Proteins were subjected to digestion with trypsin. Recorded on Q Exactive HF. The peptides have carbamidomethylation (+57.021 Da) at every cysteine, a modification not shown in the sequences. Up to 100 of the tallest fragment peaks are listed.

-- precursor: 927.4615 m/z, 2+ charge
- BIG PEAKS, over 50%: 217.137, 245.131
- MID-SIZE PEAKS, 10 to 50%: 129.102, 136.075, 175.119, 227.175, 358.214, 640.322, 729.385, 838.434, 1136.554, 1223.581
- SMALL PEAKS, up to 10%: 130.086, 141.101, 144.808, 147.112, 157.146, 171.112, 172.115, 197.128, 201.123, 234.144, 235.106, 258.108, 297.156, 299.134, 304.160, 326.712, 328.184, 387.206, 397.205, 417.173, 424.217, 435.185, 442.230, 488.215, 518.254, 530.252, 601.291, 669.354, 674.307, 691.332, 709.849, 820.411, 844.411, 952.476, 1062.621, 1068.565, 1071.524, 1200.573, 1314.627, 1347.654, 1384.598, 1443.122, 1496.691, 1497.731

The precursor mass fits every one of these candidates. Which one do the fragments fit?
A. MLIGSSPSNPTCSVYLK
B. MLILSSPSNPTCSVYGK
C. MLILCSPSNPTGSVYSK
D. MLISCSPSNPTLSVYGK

Option C, MLILCSPSNPTGSVYSK.

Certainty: confident
Fragment ions: y1 147.112; y2 234.144; y3 397.205; y6 640.322; y8 838.434; y9 952.476; y11 1136.554; y12 1223.581; y14 1496.691; b2 245.131; b3 358.214; y1-H2O 129.102; y1-NH3 130.086; y8-H2O 820.411; a2 217.137; int. LI 227.175; int. PSN 299.134; int. ILC 387.206; int. PTGSV 442.230; Y immonium 136.075